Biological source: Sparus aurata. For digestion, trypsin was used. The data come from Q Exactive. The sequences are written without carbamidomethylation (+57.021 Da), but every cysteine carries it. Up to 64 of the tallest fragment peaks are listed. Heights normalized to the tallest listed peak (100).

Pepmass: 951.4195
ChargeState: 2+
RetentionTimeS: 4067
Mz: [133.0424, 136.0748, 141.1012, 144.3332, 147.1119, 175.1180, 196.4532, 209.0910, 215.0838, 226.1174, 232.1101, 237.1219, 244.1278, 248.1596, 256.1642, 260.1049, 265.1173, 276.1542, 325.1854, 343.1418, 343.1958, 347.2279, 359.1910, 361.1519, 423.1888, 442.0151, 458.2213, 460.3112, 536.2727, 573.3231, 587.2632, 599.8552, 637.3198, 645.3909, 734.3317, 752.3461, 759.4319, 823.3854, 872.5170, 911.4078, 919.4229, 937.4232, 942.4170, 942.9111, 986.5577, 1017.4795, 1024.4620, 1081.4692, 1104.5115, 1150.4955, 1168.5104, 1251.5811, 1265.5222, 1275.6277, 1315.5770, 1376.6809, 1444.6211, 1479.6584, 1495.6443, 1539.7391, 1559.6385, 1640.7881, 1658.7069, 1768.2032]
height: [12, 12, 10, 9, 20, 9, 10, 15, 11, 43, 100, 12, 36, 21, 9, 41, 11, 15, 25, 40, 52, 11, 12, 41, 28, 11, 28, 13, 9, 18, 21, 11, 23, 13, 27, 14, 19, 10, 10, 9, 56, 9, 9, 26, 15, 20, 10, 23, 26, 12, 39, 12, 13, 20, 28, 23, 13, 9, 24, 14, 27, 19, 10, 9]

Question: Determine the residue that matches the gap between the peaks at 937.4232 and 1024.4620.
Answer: Delta = 87.0388; match: serine (S) (residue mass 87.0320).

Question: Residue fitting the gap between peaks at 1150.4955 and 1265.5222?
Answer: Spacing 115.0267 -> aspartate (D), residue mass 115.0269.

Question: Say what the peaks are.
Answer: 147.1119 (y1 +K); 276.1542 (y2 +E); 423.1888 (y3 +M[+15.9949]); 536.2727 (y4 +L); 637.3198 (y5 +T); 752.3461 (y6 +D); 823.3854 (y7 +A); 937.4232 (y8 +N); 1024.4620 (y9 +S); 1081.4692 (y10 +G); 1168.5104 (y11 +S); 1315.5770 (y12 +F); 1444.6211 (y13 +E); 1559.6385 (y14 +D); 1658.7069 (y15 +V); 244.1278 (b2 +DK); 343.1958 (b3 +V); 458.2213 (b4 +D); 587.2632 (b5 +E); 734.3317 (b6 +F); 1150.4955 (b11); 1265.5222 (b12 +D); 1479.6584 (b14 +TL); 359.1910 (y3-CH4SO); 573.3231 (y5-CH4SO); 919.4229 (y8-H2O); 1017.4795 (y10-CH4SO); 1104.5115 (y11-CH4SO); 1251.5811 (y12-CH4SO); 1495.6443 (y14-CH4SO); 226.1174 (b2-H2O); 325.1854 (b3-H2O); 942.4170 (p-H2O^2); 942.9111 (p-NH3^2)

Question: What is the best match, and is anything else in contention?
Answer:
1. DKVDEFSGSNADTLM[+15.9949]EK, probability 0.90
Likely also present: CVTYTCENINGQLVTK (2+), giving 248.1596 (y2); 260.1049 (b2); 347.2279 (y3); 361.1519 (b3); 460.3112 (y4); 645.3909 (y6); 759.4319 (y7); 872.5170 (y8); 986.5577 (y9); 1275.6277 (y11); 1376.6809 (y12); 1539.7391 (y13); 1640.7881 (y14)